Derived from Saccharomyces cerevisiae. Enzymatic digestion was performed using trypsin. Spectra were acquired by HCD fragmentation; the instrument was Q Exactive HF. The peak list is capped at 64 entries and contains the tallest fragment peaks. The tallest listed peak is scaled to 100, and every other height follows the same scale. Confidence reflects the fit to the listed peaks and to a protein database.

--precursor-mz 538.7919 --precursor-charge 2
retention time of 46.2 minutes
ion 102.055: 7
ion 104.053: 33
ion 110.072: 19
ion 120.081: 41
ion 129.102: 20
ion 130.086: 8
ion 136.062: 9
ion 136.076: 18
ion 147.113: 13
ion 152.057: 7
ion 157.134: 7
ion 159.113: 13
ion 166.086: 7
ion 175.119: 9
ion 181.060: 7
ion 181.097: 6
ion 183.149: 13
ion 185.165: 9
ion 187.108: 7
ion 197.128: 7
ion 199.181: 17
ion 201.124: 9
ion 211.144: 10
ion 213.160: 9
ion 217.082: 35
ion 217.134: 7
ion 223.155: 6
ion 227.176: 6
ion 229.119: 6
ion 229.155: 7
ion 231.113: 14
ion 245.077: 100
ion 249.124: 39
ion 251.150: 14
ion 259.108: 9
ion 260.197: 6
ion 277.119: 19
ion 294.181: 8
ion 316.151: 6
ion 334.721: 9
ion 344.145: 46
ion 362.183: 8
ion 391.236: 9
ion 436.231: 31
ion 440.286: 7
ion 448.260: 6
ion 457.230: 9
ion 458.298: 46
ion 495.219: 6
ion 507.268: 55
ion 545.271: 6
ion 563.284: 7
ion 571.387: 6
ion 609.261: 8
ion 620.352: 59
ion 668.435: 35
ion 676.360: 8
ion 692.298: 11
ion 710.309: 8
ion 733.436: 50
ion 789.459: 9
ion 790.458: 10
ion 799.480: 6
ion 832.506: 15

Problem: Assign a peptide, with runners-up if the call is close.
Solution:
#1 DEVLLAGFGR (0.99)

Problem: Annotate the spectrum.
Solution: 102.055 = immonium E, 120.081 = immonium F, 175.119 = y1, 185.165 = int(VL-CO), 199.181 = int(LL-CO), 201.124 = int(EV-CO), 213.160 = int(VL), 217.082 = a2, 227.176 = int(LL), 229.119 = int(EV), 245.077 = b2, 316.151 = a3, 344.145 = b3, 362.183 = y3-NH3, 436.231 = y4, 457.230 = b4, 507.268 = y5, 620.352 = y6, 733.436 = y7, 832.506 = y8